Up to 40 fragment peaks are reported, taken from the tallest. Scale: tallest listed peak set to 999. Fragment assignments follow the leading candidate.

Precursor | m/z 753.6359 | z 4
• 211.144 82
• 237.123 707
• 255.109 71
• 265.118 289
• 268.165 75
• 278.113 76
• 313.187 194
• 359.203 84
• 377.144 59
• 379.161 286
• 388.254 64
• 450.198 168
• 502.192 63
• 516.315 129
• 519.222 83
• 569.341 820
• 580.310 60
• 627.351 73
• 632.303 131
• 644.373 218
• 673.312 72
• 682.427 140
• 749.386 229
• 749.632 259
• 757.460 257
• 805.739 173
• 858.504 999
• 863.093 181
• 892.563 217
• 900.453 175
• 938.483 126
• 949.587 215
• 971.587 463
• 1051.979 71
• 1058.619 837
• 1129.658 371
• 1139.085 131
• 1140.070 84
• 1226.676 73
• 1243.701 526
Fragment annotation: 268.17 (internal GPL), 278.11 (internal GYG), 313.19 (b3), 359.20 (y3), 569.34 (y5), 580.31 (b6-18), 682.43 (y6), 749.39 (prec-17^4), 749.63 (prec-17^4 13C), 892.56 (y8), 900.45 (y25^3), 949.59 (y9), 1051.98 (b20-17^2), 1139.09 (y21^2)
Proposed sequence: QAILGDHPSSFRHDGYGSHGPLLPLPSR
Reliability: fairly high, 90%
Calculated mass: 3010.5162 Da | Observed mass: 3010.514 Da | Residues whose order the peaks leave open: Q1-I3, L4-H7, P8-H19, P21-L22, P24-L25, P26-R28
Further peaks fit a co-eluting peptide: TYNASITLQQQLK, 2+, precursor 754.41. Ions: 265.12 (b2), 379.16 (b3), 388.25 (y3), 450.20 (b4), 516.32 (y4), 644.37 (y5), 757.46 (y6), 858.50 (y7), 971.59 (y8), 1058.62 (y9), 1129.66 (y10), 1243.70 (y11)

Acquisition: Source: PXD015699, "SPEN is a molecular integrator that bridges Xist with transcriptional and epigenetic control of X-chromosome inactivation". Species of origin: Mus musculus. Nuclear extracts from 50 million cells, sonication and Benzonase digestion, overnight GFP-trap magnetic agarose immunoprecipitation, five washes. Sample details: material: nuclear extract; extract: GFP-trap immunoprecipitate. Protease: trypsin. Spectra were acquired by HCD fragmentation; the instrument was Q Exactive HF-X.